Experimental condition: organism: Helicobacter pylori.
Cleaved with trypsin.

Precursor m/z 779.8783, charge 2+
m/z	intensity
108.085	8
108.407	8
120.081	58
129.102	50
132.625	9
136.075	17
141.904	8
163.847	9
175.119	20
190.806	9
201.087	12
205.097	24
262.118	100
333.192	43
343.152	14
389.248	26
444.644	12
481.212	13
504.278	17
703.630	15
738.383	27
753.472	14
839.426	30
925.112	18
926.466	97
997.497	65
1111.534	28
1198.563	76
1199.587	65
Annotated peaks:
| m/z | ion |
|---|---|
| 175.119 | y1 +R |
| 389.248 | y3 +IT |
| 504.278 | y4 +D |
| 738.383 | y6 +SF |
| 839.426 | y7 +T |
| 926.466 | y8 +S |
| 997.497 | y9 +A |
| 1111.534 | y10 +N |
| 1198.563 | y11 +S |
| 205.097 | b2 +FG |
| 262.118 | b3 +G |
| 120.081 | immonium F |
ID: FGGVSNASTSFDITR (confidence 0.50) / FGGVSNASTSFDLTR (confidence 0.50)
Mass alone cannot separate the I and L versions.